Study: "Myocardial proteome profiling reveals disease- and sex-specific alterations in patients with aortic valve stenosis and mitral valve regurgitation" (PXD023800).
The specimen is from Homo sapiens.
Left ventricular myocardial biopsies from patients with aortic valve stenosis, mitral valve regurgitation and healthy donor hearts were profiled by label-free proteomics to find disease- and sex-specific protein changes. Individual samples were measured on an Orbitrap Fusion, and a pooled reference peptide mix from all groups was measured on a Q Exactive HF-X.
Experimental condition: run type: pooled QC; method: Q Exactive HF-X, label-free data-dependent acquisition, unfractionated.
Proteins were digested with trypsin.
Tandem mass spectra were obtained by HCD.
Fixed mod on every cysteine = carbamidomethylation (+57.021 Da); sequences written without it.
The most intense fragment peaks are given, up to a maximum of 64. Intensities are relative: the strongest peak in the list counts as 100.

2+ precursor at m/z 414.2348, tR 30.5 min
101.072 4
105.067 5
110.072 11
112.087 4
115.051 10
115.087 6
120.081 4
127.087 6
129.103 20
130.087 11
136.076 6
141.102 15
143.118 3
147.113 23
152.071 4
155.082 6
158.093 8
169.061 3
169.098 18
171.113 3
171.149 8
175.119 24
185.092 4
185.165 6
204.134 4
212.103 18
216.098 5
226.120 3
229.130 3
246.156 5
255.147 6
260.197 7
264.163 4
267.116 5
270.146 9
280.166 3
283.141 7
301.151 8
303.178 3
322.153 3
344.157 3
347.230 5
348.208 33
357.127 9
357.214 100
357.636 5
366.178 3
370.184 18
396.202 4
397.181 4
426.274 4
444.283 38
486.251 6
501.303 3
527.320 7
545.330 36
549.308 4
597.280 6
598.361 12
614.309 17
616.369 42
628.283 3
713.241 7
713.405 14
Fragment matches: 357.214 = y(7)++, 616.369 = y(6), 444.283 = y(4), 545.330 = y(5), 348.208 = y(7)-H2O++, 147.113 = y(1), 129.103 = y(1)-H2O, 169.098 = int. PA, 212.103 = b(3), 141.102 = int. PA-CO, 598.361 = y(6)-H2O, 130.087 = y(1)-NH3, 115.051 = b(2), 270.146 = int. PAT, 260.197 = y(2), 283.141 = b(4), 527.320 = y(5)-H2O, 155.082 = int. GP, 127.087 = int. GP-CO, 255.147 = a(4), 347.230 = y(3), 185.092 = int. PS, 264.163 = y(5)-H2O++, 426.274 = y(4)-H2O, 366.178 = b(5)-H2O, 226.120 = int. GPA
Leading candidate: GGPATPSLK (very high, 99%)
Mods: none
Error: +0.2 ppm
Backbone bonds with an ion: 7 of 8
Precursor neutral mass: 826.455 Da
Residues the ladder does not order: none